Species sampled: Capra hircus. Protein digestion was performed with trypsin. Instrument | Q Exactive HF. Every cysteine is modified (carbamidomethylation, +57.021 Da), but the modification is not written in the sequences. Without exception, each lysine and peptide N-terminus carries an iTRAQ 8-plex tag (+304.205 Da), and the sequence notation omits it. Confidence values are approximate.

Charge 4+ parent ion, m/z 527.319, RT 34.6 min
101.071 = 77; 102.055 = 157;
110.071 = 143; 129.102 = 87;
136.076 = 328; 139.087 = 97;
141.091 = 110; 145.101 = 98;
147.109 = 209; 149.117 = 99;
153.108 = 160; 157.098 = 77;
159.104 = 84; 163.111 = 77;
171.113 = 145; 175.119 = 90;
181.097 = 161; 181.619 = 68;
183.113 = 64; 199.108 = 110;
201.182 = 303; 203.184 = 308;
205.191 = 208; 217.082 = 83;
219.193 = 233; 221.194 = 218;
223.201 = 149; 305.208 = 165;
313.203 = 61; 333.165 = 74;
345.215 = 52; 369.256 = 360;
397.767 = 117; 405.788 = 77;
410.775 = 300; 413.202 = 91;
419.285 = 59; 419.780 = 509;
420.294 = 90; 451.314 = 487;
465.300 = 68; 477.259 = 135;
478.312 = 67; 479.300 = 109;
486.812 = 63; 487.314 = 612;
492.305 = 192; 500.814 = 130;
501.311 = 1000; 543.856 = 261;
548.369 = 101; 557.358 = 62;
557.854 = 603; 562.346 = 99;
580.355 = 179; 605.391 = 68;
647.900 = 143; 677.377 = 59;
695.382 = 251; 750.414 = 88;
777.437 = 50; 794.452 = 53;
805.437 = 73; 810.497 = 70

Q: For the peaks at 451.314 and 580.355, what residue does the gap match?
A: For a gap of 129.041, the match is glutamate (E), with residue mass 129.043.

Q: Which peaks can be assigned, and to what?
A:
y1: 451.314
y2: 580.355
y3: 695.382
y4: 794.452
b1++: 369.256
b2++: 419.780
b3++: 501.311
b4++: 557.854
y2-H2O: 562.346
y3-H2O: 677.377
b2-H2O++: 410.775
b3-H2O++: 492.305
b6-H2O++: 647.900
internal-PT-CO: 171.113
internal-PT-H2O: 181.097
internal-PT: 199.108
internal-PTVD: 413.202
imm E: 102.055
imm Y: 136.076
intact tag: 305.208

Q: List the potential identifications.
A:
- KTYLPTVDEK (prob. 99%)

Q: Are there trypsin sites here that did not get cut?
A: Count: 1. Location: after K1.